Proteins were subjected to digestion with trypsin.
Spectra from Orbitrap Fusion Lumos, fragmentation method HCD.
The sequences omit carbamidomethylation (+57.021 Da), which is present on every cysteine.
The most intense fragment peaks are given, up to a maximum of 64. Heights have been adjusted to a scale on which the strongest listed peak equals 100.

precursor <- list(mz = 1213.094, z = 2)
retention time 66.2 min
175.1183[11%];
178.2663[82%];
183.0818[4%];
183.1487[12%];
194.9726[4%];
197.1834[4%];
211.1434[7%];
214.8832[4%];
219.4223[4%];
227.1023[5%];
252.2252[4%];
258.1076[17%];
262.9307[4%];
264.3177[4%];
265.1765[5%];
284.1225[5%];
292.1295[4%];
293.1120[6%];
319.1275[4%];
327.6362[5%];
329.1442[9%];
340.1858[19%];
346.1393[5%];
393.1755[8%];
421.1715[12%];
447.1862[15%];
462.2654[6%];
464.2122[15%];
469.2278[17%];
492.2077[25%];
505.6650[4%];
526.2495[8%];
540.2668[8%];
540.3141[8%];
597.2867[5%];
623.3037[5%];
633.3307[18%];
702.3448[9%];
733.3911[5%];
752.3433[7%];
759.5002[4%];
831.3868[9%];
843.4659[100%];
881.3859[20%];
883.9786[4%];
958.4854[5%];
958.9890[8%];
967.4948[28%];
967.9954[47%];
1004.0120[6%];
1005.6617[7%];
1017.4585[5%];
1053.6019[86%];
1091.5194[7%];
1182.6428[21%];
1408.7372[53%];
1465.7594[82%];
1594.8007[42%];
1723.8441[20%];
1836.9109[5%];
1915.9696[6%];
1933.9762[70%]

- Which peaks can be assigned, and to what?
  y1 +R at 175.1183, y4 +TSV at 462.2654, y6 +GN at 633.3307, y8 +PL at 843.4659, y10 +PL at 1053.6019, y11 +E at 1182.6428, y13 +PE at 1408.7372, y14 +G at 1465.7594, y15 +E at 1594.8007, y16 +E at 1723.8441, y18 +PL at 1933.9762, y18++ at 967.4948, b3 +GAE at 258.1076, b4 +Y at 421.1715, b5 +A at 492.2077, b7 +PL at 702.3448, b8 +E at 831.3868, b10 +EG at 1017.4585, y18-H2O at 1915.9696, y18-H2O++ at 958.4854, y18-NH3++ at 958.9890, a4 at 393.1755, a5 at 464.2122, internal-PL-CO at 183.1487, internal-PL at 211.1434, internal-PE at 227.1023, internal-EGP at 284.1225, internal-EY at 293.1120, internal-PLE at 340.1858, internal-PLEE at 469.2278, internal-PLEEG at 526.2495, internal-PLEEGP at 623.3037, y18++ 13C at 967.9954

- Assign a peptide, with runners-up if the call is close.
    GAEYAPLEEGPEEPLPLGNTSVR: confident, 99%

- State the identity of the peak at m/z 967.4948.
  At m/z 967.4948: y18++, corresponding to the last 18 residues (PLEEGPEEPLPLGNTSVR), charge 2+.

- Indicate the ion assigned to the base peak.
  The m/z 843.4659 peak is y8, meaning the last 8 residues (PLGNTSVR), charge 1+.

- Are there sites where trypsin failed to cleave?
  No missed sites.